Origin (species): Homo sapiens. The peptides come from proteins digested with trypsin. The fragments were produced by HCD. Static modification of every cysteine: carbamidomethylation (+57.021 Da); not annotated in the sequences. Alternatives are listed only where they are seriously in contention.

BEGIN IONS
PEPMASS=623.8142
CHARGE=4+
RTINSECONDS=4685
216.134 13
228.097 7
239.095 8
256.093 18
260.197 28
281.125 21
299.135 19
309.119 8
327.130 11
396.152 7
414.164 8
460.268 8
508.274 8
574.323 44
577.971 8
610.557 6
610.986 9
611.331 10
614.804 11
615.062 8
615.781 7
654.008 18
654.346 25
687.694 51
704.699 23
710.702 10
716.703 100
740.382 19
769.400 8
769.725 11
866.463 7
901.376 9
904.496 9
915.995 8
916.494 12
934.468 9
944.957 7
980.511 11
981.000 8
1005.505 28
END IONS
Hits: {"EGSASTEVLRTEAEQCKNLELK": 0.90}
Molecular formula: C102H174N30O40S; Monoisotopic mass: 2491.2224 Da; Precursor error: +2.1 ppm; Share of listed intensity explained: 56%; Backbone bonds with an ion: 9 of 21; Source protein: U5 small nuclear ribonucleoprotein 200 kDa helicase (SNRNP200, O75643); Protein's organism: Homo sapiens; Measured neutral mass: 2491.228 Da
Ion assignments: 716.703 is y18+++; 687.694 is y17+++; 260.197 is y2+; 654.346 is y16+++ isotope; 740.382 is y19+++; 654.008 is y16+++; 256.093 is b3-H2O+; 916.494 is y15++ isotope; 980.511 is y16++; 327.130 is b4-H2O+; 610.986 is y15+++; 904.496 is y7+; 414.164 is b5-H2O+; 769.400 is y20+++; 915.995 is y15++; 577.971 is y14+++; 508.274 is y8-NH3++; 866.463 is y14++